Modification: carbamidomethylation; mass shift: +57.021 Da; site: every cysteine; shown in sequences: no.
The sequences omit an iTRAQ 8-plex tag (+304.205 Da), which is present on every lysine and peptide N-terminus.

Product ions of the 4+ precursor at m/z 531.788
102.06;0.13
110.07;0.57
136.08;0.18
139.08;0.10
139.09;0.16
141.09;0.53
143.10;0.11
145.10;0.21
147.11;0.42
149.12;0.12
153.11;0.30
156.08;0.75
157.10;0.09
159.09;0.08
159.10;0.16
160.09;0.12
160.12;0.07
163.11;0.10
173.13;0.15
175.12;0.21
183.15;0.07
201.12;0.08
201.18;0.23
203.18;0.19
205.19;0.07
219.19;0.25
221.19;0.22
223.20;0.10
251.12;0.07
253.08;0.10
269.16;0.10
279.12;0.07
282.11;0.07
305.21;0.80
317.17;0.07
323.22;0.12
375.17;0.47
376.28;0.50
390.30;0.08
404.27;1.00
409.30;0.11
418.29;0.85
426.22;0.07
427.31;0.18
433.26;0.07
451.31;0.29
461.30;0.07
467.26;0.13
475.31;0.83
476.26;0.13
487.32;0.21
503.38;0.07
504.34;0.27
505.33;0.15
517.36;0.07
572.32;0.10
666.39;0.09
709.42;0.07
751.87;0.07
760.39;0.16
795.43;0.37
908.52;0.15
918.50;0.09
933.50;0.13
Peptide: VTVETDELHSALVNHR
Chance of being right: 90%
Competing matches: none close
Mods: only the fixed ones | Formula: C84[13C]7H150N27[15N]O30 | Bonds covered: 6 of 15 | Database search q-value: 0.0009 | Protein: Methyltransferase domain-containing protein (C7M84_006445, A0A423TF49) | Taxon: Penaeus vannamei | Measured neutral mass: 2123.123 Da | Residues the ladder does not order: V3-L8, H9-S10, A11-V13, N14-H15
Fragment annotation:
* 102.06 = immonium E
* 110.07 = immonium H
* 175.12 = y1+
* 404.27 = b1+
* 426.22 = y3+
* 467.26 = y8++
* 487.32 = b2-H2O+
* 505.33 = b2+
* 709.42 = y6+
* 751.87 = y13-H2O++
* 933.50 = y8+

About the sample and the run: Taxon: Penaeus vannamei. Sample details: material: hepatopancreas; treatment: white spot syndrome virus infection; time: 12 h post infection. Cleaved with trypsin. The mass spectrometer used for acquisition was Q Exactive HF.